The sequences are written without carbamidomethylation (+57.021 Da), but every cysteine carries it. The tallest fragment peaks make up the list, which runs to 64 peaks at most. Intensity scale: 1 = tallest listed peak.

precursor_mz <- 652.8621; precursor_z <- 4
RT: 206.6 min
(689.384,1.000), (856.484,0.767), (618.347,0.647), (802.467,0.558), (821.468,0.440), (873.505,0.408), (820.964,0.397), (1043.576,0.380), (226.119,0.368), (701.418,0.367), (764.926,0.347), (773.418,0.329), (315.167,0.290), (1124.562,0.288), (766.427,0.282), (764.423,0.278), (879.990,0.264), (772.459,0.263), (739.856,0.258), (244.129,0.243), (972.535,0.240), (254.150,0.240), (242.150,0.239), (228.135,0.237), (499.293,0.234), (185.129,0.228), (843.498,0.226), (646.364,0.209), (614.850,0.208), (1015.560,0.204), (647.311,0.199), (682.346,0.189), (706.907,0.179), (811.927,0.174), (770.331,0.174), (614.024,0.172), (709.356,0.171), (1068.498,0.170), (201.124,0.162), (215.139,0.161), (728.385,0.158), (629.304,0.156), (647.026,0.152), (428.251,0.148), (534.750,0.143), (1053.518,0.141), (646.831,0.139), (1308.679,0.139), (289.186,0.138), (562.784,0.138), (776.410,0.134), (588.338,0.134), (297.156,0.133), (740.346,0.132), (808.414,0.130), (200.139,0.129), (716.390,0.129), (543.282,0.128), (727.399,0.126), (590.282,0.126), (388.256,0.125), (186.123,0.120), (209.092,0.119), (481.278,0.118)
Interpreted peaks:
289.186: y3
618.347: y6
689.384: y7
802.467: y8
873.505: y9
499.293: b5
776.410: b15^2
811.927: b16^2
200.139: y2-18
201.124: y2-17
856.484: y9-17
428.251: y9-18^2
254.150: b3-18
481.278: b5-18
646.831: b13-17^2
315.167: internal ADK
Proposed peptides:
1. GTIQVPAAADKEQLEALALASEIAAK (90%)
Modified residues: none; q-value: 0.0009; Observed mass: 2607.419 Da; Order not fixed by the main ion series: G1-V5, P6-E15, S21-I23, A24-K26

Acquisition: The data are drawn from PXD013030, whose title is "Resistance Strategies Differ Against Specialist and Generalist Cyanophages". Conditions of this sample: organism: Synechococcus; treatment: cyanophage infection. The digestion used trypsin. Tandem mass spectra were obtained on Q Exactive by means of HCD fragmentation.